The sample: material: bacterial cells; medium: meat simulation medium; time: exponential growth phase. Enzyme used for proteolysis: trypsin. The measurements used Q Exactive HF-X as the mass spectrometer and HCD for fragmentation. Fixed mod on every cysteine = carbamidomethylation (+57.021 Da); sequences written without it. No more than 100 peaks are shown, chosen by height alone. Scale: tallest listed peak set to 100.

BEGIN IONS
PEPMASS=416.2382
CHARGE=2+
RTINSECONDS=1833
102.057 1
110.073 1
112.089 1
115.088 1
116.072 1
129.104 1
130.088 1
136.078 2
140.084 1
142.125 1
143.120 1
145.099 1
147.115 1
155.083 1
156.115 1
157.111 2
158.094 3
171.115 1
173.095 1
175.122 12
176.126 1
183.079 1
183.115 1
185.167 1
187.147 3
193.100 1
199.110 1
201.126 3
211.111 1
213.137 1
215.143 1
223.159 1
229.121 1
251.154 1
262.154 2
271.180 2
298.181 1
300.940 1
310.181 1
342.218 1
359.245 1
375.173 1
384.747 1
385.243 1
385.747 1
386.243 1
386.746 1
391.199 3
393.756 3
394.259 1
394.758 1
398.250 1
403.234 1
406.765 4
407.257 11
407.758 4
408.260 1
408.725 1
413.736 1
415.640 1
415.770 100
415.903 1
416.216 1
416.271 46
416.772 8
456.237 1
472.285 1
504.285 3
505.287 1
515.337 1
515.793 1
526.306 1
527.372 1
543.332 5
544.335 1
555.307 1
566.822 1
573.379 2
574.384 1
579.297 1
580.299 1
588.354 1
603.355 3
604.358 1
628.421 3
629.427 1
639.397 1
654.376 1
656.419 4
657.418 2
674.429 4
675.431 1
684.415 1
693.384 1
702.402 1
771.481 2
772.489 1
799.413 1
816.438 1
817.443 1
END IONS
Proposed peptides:
#1 EVVIESR (confidence 0.99)
Modifications: none
Precursor error: +14.5 ppm
Bonds covered: 5 of 6
Neutral mass: 830.462 Da
Order not fixed by the main ion series: E1-V2
Identified fragments: y1 = 175.122, y2 = 262.154, y3 = 391.199, y4 = 504.285, y5 = 603.355, b2 = 229.121, y1-H2O = 157.111, y1-NH3 = 158.094, y6-H2O = 684.415, b2-H2O = 211.111, b3-H2O = 310.181, a1 = 102.057, a2 = 201.126, immonium R-NH3 = 112.089, y1 isotope = 176.126, y4 isotope = 505.287, y5 isotope = 604.358
Likely also present: ITTINNGKLDR (3+, m/z 415.58): b2 = 215.143, y3 = 403.234, y5 = 588.354, y6 = 702.402, y7 = 816.438